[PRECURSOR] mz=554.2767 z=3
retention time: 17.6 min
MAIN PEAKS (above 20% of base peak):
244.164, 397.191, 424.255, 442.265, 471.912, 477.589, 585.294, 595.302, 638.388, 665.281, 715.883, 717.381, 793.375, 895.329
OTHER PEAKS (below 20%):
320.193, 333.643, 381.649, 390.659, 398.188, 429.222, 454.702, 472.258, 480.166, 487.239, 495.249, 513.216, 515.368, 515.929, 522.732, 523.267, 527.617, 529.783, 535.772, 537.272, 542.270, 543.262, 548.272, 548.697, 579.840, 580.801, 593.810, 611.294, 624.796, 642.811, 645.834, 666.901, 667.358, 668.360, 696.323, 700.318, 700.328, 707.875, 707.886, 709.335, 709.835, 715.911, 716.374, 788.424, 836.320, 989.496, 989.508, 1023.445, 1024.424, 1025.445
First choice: DDPY[Phospho]RPAKPVPTPK [90%]
PTMs: phosphorylation on Y4
Formula: C72H114N19O24P
Theoretical neutral mass: 1659.8022 Da
Protein: Serine/threonine-protein kinase RIO3 (RIOK3, O14730)
Location: 139-152
Taxon: Homo sapiens
Neutral mass: 1659.808 Da
Residues whose order the peaks leave open: Y4-A7, P9-V10, P11-T12, P13-K14
Assignments:
- 244.164: y2
- 424.255: y4-H2O
- 442.265: y4
- 477.589: y12³⁺
- 515.929: y13³⁺
- 548.272: p-H2O³⁺
- 638.388: y6
- 665.281: int PY[Phospho]RPA
- 667.358: y11²⁺
- 700.328: b12-H2O²⁺
- 709.335: b12²⁺
- 709.835: b12²⁺ 13C
- 715.883: y12²⁺
- 793.375: int PY[Phospho]RPAK
- 895.329: b7
- 1023.445: b8

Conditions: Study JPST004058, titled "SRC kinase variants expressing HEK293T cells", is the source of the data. Sample organism: Homo sapiens. Conditions of this sample: strain: HEK293T; material: cell lysate; extract: TiO2 phosphopeptide enrichment. Digestion: trypsin.